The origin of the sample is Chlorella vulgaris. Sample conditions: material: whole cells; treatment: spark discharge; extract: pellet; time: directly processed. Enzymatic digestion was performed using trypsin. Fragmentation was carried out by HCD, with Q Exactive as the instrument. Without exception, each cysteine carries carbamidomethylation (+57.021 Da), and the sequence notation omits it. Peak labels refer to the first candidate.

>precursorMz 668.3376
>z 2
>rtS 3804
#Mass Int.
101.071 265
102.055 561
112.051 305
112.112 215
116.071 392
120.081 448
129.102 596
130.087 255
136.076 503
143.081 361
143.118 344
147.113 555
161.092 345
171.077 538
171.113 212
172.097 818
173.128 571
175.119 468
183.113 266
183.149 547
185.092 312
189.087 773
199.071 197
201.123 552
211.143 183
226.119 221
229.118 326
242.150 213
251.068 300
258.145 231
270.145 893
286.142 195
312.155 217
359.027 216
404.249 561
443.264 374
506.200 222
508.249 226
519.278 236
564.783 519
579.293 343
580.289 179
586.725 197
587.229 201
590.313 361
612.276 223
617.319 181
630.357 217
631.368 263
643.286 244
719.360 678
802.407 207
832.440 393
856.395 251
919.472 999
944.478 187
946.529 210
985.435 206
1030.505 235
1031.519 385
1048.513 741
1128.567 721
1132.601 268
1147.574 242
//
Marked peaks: 147.113 y1, 404.249 y4, 519.278 y5, 590.313 y6, 719.360 y7, 832.440 y8, 919.472 y9, 1048.513 y10, 1147.574 y11, 189.087 b2, 617.319 b6, 129.102 y1-H2O, 130.087 y1-NH3, 1030.505 y10-H2O, 171.077 b2-H2O, 270.145 b3-H2O, 161.092 a2, 258.145 int TGV, 102.055 immonium E
Suggested sequence: STVESLEADTGVK
Conf.: 99%
Modified residues: none
Chemical formula: C55H94N14O24
Error: +3.1 ppm
Matched intensity: 40%
Taxon: Chlorella vulgaris
Precursor neutral mass: 1334.661 Da